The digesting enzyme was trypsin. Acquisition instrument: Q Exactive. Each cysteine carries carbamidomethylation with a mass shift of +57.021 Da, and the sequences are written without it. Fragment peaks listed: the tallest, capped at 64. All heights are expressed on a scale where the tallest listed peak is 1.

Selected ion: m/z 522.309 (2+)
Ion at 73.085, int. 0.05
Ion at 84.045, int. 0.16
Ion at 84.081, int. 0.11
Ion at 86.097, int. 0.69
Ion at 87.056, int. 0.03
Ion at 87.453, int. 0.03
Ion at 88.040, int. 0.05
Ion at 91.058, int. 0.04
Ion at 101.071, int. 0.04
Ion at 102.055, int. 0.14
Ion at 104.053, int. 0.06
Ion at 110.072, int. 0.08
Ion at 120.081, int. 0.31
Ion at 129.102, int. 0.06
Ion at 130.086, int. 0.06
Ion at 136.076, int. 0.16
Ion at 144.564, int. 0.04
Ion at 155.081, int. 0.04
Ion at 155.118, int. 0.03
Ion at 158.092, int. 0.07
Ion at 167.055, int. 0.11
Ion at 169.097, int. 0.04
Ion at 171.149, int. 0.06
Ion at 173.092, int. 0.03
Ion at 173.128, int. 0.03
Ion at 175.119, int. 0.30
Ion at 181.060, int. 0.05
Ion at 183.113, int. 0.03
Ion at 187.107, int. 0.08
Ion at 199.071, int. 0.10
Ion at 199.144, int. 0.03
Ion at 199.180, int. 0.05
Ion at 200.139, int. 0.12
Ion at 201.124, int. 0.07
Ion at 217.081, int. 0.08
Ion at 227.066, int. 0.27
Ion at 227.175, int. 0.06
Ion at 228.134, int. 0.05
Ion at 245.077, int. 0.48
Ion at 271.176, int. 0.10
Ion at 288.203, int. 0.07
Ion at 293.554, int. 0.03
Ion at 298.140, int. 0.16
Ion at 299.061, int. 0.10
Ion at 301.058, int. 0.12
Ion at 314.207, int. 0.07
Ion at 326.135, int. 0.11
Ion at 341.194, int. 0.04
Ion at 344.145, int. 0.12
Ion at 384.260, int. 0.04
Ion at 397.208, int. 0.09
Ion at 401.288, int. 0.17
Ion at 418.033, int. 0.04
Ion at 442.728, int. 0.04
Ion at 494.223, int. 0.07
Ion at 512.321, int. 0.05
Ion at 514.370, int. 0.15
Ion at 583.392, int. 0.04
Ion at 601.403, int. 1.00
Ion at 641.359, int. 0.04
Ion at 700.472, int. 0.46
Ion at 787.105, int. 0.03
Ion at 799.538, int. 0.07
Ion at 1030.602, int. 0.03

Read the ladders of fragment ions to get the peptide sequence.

The precursor, m/z 522.309 with charge state 2+, has neutral mass 1042.603 Da.

y series, reading in from the C-terminus, initial value water plus a proton (19.018):
y1 175.119: +156.101 = R
y2 288.203: +113.084 = L/I
y3 401.288: +113.085 = L/I
y4 514.370: +113.082 = L/I
y5 601.403: +87.033 = S
y6 700.472: +99.069 = V
y7 799.538: +99.066 = V
Final y -> MH+: 244.07 = a gap that fits D + E, or M(+15.99) + P (order open)

The b ladder begins at 1.007 (a proton) and is read from the N-terminus:
b2 245.077: +244.070 = a gap that fits D + E, or M(+15.99) + P (order open)
b3 344.145: +99.068 = V

Together the steps give [244.070]VVSLLLR, with each open stretch written as its mass. L is written for L/I.

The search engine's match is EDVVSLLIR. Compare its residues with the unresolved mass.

- ED: calculated 244.070, observed 244.070
Peptide mass: 1042.602 Da (calculated).

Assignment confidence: almost certain
Fragment matches:
  84.045 immonium E-H2O
  86.097 immonium L/I
  88.040 immonium D
  102.055 a1
  158.092 y1-NH3
  169.097 int(VS-H2O)
  171.149 int(VV-CO)
  173.128 int(SL-CO)
  175.119 y1
  183.113 int(SL-H2O)
  187.107 int(VS)
  199.144 int(VV)
  199.180 int(LL-CO)
  201.124 int(SL)
  217.081 a2
  227.066 b2-H2O
  227.175 int(LL)
  245.077 b2
  271.176 y2-NH3
  288.203 y2
  314.207 int(SLL)
  326.135 b3-H2O
  344.145 b3
  384.260 y3-NH3
  401.288 y3
  514.370 y4
  583.392 y5-H2O
  601.403 y5
  700.472 y6
  799.538 y7